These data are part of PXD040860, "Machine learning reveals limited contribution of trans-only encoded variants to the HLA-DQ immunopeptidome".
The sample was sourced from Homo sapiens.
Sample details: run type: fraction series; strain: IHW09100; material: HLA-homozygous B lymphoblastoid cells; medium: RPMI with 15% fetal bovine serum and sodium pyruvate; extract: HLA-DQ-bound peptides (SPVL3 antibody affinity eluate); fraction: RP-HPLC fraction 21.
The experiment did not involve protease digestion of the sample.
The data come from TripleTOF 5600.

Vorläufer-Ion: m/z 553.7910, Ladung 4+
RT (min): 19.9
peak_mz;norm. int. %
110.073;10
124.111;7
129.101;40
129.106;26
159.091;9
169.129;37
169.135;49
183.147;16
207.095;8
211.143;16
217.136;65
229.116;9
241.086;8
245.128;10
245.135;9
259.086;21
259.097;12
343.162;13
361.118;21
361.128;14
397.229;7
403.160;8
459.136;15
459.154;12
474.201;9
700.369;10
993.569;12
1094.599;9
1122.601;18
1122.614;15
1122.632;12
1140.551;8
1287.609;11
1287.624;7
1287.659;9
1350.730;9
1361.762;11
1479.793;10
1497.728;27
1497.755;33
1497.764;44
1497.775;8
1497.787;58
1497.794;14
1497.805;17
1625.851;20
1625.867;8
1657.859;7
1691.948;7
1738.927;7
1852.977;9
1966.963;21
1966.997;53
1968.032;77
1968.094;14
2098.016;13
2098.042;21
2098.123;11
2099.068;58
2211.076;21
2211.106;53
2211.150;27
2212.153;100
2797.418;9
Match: LMNDIKPIWQRPSKEVEE - strong
Modified residues: none; Monoisotopic mass: 2211.1358 Da; Mass error: -0.4 ppm; Bond coverage: 6 of 17; Protein match: Endoplasmin (HSP90B1, P14625); Measured neutral mass: 2211.135 Da; Stretches of unproven order: N3-D4, P7-I8, W9-E18
Annotated peaks: 159.091 imm W, 217.136 a2, 245.135 b2, 259.097 y2-H2O, 343.162 int. NDI, 361.118 int. MND, 397.229 int. PIW, 474.201 b4, 700.369 y17(3+), 1094.599 b9-NH3, 1287.624 y10, 1479.793 y12-H2O, 1497.775 y12, 1625.867 y13, 1738.927 y14, 1968.032 y16, 2099.068 y17, 2212.153 p